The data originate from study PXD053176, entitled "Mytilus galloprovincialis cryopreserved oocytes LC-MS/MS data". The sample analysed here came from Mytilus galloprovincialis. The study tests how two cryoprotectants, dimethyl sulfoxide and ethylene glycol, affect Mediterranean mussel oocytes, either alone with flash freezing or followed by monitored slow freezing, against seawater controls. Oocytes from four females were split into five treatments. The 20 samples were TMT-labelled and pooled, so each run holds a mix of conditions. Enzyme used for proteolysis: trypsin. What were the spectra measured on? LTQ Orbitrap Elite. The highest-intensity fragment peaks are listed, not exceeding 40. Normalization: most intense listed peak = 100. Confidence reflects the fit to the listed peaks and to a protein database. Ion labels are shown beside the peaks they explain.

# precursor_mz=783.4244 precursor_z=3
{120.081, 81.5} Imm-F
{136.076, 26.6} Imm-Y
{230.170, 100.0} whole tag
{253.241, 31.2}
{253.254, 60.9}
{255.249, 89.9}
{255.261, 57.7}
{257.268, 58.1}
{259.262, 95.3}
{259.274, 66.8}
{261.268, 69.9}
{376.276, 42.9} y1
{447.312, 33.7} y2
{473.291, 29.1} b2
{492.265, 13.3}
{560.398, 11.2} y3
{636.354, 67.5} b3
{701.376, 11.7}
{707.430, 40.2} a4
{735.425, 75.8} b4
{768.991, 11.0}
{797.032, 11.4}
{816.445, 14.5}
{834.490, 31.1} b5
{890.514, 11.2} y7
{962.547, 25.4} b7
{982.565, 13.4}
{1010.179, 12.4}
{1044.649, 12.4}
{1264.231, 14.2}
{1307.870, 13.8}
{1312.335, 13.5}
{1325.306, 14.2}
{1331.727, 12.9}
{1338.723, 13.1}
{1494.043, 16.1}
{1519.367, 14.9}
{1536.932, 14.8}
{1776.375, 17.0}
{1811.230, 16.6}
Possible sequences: {"K[TMT6plex]DYVVAGFFSDGGSELAK[TMT6plex]": 0.95}
Molecular formula: C102[13C]8H168N22[15N]2O32
Intensity explained: 42%